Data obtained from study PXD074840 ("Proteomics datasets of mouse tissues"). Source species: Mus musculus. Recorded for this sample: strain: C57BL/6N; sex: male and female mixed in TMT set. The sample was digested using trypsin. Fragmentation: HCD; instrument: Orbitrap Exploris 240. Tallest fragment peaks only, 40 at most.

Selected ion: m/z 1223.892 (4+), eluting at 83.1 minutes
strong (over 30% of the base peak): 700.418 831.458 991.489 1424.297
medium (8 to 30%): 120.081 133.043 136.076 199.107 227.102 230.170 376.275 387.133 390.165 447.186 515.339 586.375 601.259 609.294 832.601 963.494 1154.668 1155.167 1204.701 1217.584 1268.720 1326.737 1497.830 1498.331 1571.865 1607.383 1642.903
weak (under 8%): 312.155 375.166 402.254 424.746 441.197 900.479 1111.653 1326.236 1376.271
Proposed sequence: [TMT6plex]-ATIANMC[Carbamidomethyl]PEYGATAAFFPVDEVSIAYLLQTGREEDK[TMT6plex]VK[TMT6plex] - 90%
Mods: a TMT 6/10/11-plex tag on the N-terminus, carbamidomethylation on C7, a TMT 6/10/11-plex tag on K36 and a TMT 6/10/11-plex tag on K38
Chemical formula: C211[13C]12H350N49[15N]3O66S2
Share of listed intensity explained: 84%
Backbone bonds with an ion: 14 of 37
Protein's organism: Mus musculus
Precursor neutral mass: 4891.539 Da
Peak assignments:
| m/z | ion |
|---|---|
| 120.081 | imm F |
| 133.043 | imm C(cam) |
| 136.076 | imm Y |
| 199.107 | internal PE-CO |
| 227.102 | internal PE |
| 230.170 | tag ion |
| 312.155 | internal PVD |
| 376.275 | y1 |
| 387.133 | internal C[Carbamidomethyl]PE |
| 390.165 | internal PEY |
| 402.254 | b2 |
| 441.197 | internal PVDE |
| 447.186 | internal PEYG |
| 515.339 | b3 |
| 586.375 | b4 |
| 700.418 | b5 |
| 831.458 | b6 |
| 832.601 | y3 |
| 963.494 | a7 |
| 991.489 | b7 |
| 1154.668 | y16++ |
| 1155.167 | y16++ iso1 |
| 1217.584 | b9 |
| 1268.720 | y18++ |
| 1326.236 | y19++ |
| 1326.737 | y19++ iso1 |
| 1424.297 | y21++ |
| 1497.830 | y22++ |
| 1498.331 | y22++ iso1 |